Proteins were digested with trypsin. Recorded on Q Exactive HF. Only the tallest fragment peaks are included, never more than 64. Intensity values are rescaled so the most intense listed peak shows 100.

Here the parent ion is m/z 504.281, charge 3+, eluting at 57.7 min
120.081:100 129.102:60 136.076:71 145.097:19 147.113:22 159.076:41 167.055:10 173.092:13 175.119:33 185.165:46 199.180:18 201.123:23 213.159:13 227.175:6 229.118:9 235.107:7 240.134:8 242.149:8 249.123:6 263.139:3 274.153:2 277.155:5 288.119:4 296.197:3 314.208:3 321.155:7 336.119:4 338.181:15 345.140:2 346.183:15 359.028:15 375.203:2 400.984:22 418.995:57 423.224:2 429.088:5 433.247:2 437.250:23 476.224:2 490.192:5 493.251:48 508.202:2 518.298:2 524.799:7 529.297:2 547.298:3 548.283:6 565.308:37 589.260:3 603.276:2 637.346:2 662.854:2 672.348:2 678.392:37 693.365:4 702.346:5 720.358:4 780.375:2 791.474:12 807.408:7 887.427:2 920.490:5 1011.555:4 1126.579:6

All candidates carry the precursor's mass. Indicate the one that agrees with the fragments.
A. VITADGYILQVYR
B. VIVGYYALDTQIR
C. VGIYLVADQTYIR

A. Tally of matched b and y ions: 11 for A, 2 for B and 2 for C.

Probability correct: 0.99
Matched peaks: 136.076 is immonium Y, 175.119 is y1, 185.165 is a2, 213.159 is b2, 288.119 is int TAD, 296.197 is b3-H2O, 314.208 is b3, 321.155 is y2-NH3, 336.119 is int DGY, 338.181 is y2, 345.140 is int TADG, 437.250 is y3, 518.298 is int YILQ, 547.298 is y4-H2O, 548.283 is y4-NH3, 565.308 is y4, 678.392 is y5, 702.346 is b7-H2O, 720.358 is b7, 791.474 is y6, 1011.555 is y8, 1126.579 is y9